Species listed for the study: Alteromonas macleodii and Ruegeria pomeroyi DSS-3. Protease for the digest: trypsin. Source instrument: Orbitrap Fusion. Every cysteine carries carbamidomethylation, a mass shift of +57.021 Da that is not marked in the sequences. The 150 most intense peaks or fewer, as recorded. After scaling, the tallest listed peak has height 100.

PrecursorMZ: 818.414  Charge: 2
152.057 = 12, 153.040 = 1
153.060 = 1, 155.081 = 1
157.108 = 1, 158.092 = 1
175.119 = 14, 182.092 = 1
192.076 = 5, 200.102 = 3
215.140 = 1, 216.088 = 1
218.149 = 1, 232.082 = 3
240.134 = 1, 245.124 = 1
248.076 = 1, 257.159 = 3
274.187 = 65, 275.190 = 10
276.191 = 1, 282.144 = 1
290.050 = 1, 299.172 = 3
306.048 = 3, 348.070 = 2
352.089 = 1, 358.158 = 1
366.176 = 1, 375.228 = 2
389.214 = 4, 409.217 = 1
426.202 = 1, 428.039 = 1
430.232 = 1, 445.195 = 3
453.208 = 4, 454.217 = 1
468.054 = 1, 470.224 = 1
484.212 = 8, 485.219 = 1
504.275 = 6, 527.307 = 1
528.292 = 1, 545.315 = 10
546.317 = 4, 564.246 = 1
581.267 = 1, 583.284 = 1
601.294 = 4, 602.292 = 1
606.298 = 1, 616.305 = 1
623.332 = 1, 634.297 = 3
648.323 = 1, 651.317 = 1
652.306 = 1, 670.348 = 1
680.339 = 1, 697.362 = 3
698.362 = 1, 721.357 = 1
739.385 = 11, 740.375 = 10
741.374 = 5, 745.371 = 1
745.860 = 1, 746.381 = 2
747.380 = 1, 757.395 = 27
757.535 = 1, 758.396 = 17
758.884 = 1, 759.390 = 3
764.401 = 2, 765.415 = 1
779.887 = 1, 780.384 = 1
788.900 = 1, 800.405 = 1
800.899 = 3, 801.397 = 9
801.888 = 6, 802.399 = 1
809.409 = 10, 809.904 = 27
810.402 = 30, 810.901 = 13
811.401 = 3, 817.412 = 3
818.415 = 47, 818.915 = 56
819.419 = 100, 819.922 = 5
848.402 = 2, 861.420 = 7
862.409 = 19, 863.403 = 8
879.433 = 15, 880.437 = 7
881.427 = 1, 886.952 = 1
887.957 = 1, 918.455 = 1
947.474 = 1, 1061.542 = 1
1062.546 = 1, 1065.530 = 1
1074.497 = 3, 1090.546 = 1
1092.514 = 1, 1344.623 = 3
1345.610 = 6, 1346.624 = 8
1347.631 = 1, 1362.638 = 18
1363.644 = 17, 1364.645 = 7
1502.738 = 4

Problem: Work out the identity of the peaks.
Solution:
175.119,y1 +R
274.187,y2 +V
389.214,y3 +D
545.315,y4 +R
757.395,y6 +PD
200.102,b2 +QA
299.172,b3 +V
651.317,b6 +QSH
764.401,b7 +L
879.433,b8 +D
1362.638,b12
157.108,y1-H2O
158.092,y1-NH3
257.159,y2-NH3
527.307,y4-H2O
528.292,y4-NH3
739.385,y6-H2O
740.375,y6-NH3
745.371,y13-H2O 2+
182.092,b2-H2O
282.144,b3-NH3
409.217,b4-H2O
634.297,b6-NH3
861.420,b8-H2O
862.409,b8-NH3
1344.623,b12-H2O
1345.610,b12-NH3
809.409,p-H2O 2+
809.904,p-NH3 2+
818.415,p 2+
366.176,internal HLD
453.208,internal SHLD
484.212,internal DPDR
583.284,internal PDRDV
275.190,y2 isotope
276.191,y2 2nd isotope
485.219,internal DPDR isotope
546.317,y4 isotope
741.374,y6-NH3 isotope
758.396,y6 isotope
810.402,p-NH3 2+ isotope
810.901,p-NH3 2+ 2nd isotope
811.401,p-NH3 2+ 3rd isotope
818.915,p 2+ isotope
819.419,p 2+ 2nd isotope
819.922,p 2+ 3rd isotope
880.437,b8 isotope
1346.624,b12-NH3 isotope
1347.631,b12-NH3 2nd isotope
1363.644,b12 isotope
1364.645,b12 2nd isotope

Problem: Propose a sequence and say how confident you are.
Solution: QAVQSHLDPDRDVR - very high

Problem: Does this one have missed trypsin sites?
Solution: 1 missed, following R11.